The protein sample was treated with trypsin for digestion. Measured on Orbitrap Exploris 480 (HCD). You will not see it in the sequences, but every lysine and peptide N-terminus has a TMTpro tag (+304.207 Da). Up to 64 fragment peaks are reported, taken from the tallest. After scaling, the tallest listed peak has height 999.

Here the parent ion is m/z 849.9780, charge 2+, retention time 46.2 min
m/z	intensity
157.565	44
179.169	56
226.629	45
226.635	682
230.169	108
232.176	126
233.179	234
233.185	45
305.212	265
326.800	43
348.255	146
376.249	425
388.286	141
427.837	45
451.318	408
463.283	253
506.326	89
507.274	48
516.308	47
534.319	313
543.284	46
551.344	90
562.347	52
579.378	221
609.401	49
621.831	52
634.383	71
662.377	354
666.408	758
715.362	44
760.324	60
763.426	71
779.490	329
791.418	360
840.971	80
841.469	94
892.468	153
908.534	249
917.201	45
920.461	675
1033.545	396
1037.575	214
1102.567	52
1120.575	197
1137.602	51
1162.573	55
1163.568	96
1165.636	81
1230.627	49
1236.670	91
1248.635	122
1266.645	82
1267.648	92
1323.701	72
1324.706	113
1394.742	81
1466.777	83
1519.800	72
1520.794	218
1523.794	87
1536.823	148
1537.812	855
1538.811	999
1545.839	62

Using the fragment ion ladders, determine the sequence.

The 2+ precursor at m/z 849.9780 corresponds to a neutral mass of 1697.941 Da.

y series, C-terminal residue first, counted from water plus a proton (19.018):
y1 451.318: +432.300 = K(+304.21)
y2 579.378: +128.060 = Q
y3 666.408: +87.030 = S
y4 779.490: +113.082 = L/I
y5 908.534: +129.044 = E
y6 1037.575: +129.041 = E
y7 1165.636: +128.061 = Q
y8 1236.670: +71.034 = A
y9 1323.701: +87.031 = S
Interval from the last y ion to the full peptide (MH+): 375.25 = A with the terminal +304.21

The b ladder begins at 1.007 (a proton) and is read from the N-terminus:
b1 376.249: +375.242 = A with the terminal +304.21
b2 463.283: +87.034 = S
b3 534.319: +71.036 = A
b4 662.377: +128.058 = Q
b5 791.418: +129.041 = E
b6 920.461: +129.043 = E
b7 1033.545: +113.084 = L/I
b8 1120.575: +87.030 = S
b9 1248.635: +128.060 = Q
The whole peptide (MH+ - H2O) lies 432.30 above the last b ion, matching K(+304.21)

Result: ASAQEEISQK, 1697.945 Da (calculated). Note that the steps do not separate L from I.

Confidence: confident
Ions assigned:
* 451.32 = y1
* 579.38 = y2
* 666.41 = y3
* 779.49 = y4
* 908.53 = y5
* 1037.58 = y6
* 1165.64 = y7
* 1236.67 = y8
* 1323.70 = y9
* 376.25 = b1
* 463.28 = b2
* 534.32 = b3
* 662.38 = b4
* 791.42 = b5
* 920.46 = b6
* 1033.55 = b7
* 1120.58 = b8
* 1248.64 = b9
* 562.35 = y2-NH3
* 516.31 = b3-H2O
* 1102.57 = b8-H2O
* 1230.63 = b9-H2O
* 348.26 = a1
* 506.33 = a3
* 634.38 = a4
* 763.43 = a5
* 892.47 = a6
* 840.97 = p-H2O 2+
* 841.47 = p-NH3 2+
* 305.21 = tag ion
* 1324.71 = y9 isotope